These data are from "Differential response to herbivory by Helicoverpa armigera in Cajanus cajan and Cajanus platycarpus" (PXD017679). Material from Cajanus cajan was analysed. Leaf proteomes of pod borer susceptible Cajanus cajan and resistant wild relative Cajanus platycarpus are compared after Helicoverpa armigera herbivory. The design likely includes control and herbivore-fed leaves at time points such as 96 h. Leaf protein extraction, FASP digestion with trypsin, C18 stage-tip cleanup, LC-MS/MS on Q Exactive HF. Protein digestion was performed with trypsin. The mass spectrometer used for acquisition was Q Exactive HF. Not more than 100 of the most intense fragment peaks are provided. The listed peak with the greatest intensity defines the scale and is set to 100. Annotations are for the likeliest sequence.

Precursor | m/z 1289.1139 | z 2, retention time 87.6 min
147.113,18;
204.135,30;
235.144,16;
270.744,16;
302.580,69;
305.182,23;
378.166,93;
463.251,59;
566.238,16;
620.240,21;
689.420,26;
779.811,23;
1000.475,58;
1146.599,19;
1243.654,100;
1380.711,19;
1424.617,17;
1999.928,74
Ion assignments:
ion	m/z
y1 +K	147.113
y2 +G	204.135
y3 +T	305.182
y5 +SA	463.251
y7 +LL	689.420
y12	1146.599
y13 +P	1243.654
y14 +H	1380.711
y19	1999.928
y19++	1000.475
b3 +VYD	378.166
a2	235.144
int(PFMED)	620.240
Candidate peptides:
  VYDVTPFMEDHPGGDEVLLSATGK [90%]
Mods: none
Calculated monoisotopic mass: 2576.2105 Da